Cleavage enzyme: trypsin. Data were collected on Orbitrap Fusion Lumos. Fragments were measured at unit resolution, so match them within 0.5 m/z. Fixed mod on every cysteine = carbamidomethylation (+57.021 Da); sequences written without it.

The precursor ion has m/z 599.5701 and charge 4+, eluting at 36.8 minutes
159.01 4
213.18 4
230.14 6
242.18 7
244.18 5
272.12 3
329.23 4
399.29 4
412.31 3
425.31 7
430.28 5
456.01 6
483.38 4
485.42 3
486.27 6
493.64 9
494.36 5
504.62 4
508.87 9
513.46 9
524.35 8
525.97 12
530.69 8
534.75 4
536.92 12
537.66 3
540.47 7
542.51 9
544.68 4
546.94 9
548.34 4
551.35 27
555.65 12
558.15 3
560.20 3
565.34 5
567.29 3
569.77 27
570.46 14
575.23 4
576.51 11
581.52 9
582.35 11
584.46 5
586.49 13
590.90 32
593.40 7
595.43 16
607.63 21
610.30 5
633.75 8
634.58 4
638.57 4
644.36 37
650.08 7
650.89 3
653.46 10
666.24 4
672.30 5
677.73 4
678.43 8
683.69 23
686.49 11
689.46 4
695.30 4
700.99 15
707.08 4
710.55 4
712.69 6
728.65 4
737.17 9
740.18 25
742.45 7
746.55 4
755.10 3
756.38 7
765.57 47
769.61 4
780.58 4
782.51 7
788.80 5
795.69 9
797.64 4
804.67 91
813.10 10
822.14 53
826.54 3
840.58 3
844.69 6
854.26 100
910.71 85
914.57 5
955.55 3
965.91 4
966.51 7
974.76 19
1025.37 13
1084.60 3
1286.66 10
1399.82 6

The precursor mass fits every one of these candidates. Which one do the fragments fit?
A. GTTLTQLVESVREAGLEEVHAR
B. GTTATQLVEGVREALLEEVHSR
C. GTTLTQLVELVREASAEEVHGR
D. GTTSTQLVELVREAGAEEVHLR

D

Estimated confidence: near certain
Assignments:
ion	m/z
y3	425.31
y4	524.35
y14^3+	536.92
b6	576.51
precursor-H2O^4+	595.43
y16^3+	607.63
y17-H2O^3+	644.36
y5	653.46
y12^2+	683.69
b7	689.46
y13^2+	740.18
y6-NH3	765.57
y6	782.51
y14-H2O^2+	795.69
y14^2+	804.67
y15^2+	854.26
y8 or y16^2+	910.71
y17^2+	974.76
y18^2+	1025.37